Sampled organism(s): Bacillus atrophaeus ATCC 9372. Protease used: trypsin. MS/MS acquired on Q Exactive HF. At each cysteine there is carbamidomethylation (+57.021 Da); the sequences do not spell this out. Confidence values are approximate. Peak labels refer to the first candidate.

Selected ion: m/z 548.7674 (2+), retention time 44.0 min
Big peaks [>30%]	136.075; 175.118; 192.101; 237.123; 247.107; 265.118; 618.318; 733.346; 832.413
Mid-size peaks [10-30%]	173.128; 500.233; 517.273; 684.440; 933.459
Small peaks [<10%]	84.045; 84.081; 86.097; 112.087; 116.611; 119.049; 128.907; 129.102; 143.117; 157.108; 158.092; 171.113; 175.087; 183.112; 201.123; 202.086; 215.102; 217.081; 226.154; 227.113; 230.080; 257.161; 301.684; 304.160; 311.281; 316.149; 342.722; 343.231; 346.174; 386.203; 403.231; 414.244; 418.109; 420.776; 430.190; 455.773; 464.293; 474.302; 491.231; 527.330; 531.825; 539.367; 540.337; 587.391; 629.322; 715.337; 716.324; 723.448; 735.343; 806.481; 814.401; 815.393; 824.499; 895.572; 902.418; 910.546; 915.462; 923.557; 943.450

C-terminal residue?
R, that is, arginine.

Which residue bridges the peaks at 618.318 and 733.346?
Between the peaks lies a gap of 115.028, matching aspartate (D), for which the residue mass is 115.027.

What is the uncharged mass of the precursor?
1095.520 Da, calculated as (m/z − 1.00728) × 2.

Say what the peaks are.
175.118: y1
304.160: y2
403.231: y3
517.273: y4
618.318: y5
733.346: y6
832.413: y7
933.459: y8
265.118: b2
157.108: y1-H2O
158.092: y1-NH3
386.203: y3-NH3
715.337: y6-H2O
716.324: y6-NH3
814.401: y7-H2O
815.393: y7-NH3
247.107: b2-H2O
346.174: b3-H2O
237.123: a2
173.128: internal TV-CO
183.112: internal TV-H2O
201.123: internal TV
215.102: internal VD
217.081: internal DT
316.149: internal TVD
430.190: internal VDTN
84.045: imm. E-H2O
112.087: imm. R-NH3
136.075: imm. Y

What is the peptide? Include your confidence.
YTVDTNVER [very high]
Likely interfering peptide: GLSRPIVTVR/2 at m/z 549.34, with b2 171.113, b4 414.244, y4 474.302, y6 684.440, b7 723.448, b8 824.499